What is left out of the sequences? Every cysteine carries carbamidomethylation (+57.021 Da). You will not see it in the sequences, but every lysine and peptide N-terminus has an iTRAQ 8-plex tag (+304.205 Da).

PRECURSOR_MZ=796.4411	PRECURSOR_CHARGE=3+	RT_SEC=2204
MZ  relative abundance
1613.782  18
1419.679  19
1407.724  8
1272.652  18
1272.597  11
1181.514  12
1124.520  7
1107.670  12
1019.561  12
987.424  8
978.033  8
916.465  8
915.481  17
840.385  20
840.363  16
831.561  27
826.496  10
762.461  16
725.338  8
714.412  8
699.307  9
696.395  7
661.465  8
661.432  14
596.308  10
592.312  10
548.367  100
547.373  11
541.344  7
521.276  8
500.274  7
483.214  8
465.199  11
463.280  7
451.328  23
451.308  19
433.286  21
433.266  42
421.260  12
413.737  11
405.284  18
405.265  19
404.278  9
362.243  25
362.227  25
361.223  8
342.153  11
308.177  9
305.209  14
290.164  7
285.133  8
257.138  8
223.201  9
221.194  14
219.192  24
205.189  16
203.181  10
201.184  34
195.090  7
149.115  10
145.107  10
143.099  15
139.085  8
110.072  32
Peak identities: 548.367 (y(2)) | 661.465 (y(3)) | 831.561 (y(5)) | 978.033 (y(15)^2+) | 433.266 (b(2)) | 714.412 (b(5)) | 915.481 (b(7)) | 1272.652 (b(10)) | 1419.679 (b(11)) | 1613.782 (b(13)) | 696.395 (b(5)-18) | 405.284 (a(2)) | 596.308 (internal-PPSSNI) | 110.072 (imm. H)
Plausible peptides:
1) GAPPSSNIEDFHGLLPK - 99%
Modifications: only the fixed ones | Elemental formula: C94[13C]14H171N27[15N]2O31 | Mass error: -3.8 ppm | Intensity explained: 35% | Protein: Matrin 3 (MATR3, A0ABI7ZM62) | Protein's organism: Felis catus | Measured neutral mass: 2386.301 Da | Residues whose order the peaks leave open: G1-A2, P3-S5, S6-N7, I8-D10, P16-K17

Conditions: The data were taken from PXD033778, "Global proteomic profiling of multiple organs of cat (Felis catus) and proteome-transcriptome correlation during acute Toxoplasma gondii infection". Species: Felis catus. Sample details: time: 7 days post-infection. enzyme=trypsin. The instrument in this experiment was TripleTOF 5600.